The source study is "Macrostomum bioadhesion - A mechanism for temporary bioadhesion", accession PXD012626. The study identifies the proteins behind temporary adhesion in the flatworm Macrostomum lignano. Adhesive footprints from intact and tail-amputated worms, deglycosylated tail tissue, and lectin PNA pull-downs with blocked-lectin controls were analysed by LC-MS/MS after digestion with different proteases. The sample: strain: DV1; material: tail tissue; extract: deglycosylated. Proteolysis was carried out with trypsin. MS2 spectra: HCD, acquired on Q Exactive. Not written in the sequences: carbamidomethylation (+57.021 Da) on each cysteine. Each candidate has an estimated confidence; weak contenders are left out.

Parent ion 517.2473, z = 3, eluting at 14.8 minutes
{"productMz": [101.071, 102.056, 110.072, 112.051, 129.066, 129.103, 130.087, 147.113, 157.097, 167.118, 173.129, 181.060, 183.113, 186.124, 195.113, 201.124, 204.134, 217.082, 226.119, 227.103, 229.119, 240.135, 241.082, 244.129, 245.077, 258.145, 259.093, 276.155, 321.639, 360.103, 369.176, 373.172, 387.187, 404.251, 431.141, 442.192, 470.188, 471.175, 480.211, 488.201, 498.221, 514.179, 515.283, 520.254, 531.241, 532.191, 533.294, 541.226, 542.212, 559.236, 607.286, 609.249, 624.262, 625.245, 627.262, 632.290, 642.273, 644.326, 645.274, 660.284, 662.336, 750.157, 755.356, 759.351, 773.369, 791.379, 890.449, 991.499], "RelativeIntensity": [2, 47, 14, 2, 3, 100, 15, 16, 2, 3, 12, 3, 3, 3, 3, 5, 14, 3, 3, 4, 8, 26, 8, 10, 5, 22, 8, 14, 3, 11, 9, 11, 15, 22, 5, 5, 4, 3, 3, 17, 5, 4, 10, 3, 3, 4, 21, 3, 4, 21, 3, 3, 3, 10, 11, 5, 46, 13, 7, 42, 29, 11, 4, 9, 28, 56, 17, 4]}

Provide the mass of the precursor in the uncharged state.
1548.720 Da. Working: subtract the proton mass 1.00728 from the m/z, then multiply by 3.

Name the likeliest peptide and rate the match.
KDEDATVEEEKEK - 99%

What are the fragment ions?
129.103 [y(1)-H2O+] | 791.379 [y(6)+] | 102.056 [immonium E] | 642.273 [b(6)-H2O+] | 660.284 [b(6)+] | 662.336 [y(5)+] | 773.369 [y(6)-H2O+] | 258.145 [y(2)-H2O+] | 404.251 [y(3)+] | 533.294 [y(4)+] | 559.236 [b(5)+] | 488.201 [b(4)+] | 890.449 [y(7)+] | 147.113 [y(1)+] | 387.187 [y(6)-H2O++] | 130.087 [y(1)-NH3+] | 276.155 [y(2)+] | 644.326 [y(5)-H2O+] | 173.129 [int TV-CO] | 373.172 [b(3)+] | 360.103 [int DED] | 244.129 [b(2)+] | 515.283 [y(4)-H2O+] | 759.351 [b(7)+] | 229.119 [int VE] | 259.093 [int EE] | 241.082 [int EE-H2O] | 431.141 [int DEDA] | 201.124 [int TV] | 632.290 [a(6)+] | 245.077 [int DE] | 227.103 [b(2)-NH3+] | 470.188 [b(4)-H2O+] | 991.499 [y(8)+] | 542.212 [b(5)-NH3+] | 217.082 [int DE-CO] | 541.226 [b(5)-H2O+] | 471.175 [b(4)-NH3+] | 531.241 [a(5)+] | 321.639 [b(6)-H2O++] | 226.119 [b(2)-H2O+] | 183.113 [int TV-H2O]

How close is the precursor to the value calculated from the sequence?
theoretical_mz=517.2458; error=+2.9 ppm.

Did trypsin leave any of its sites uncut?
Yes: after K1 and K11 (2 in all).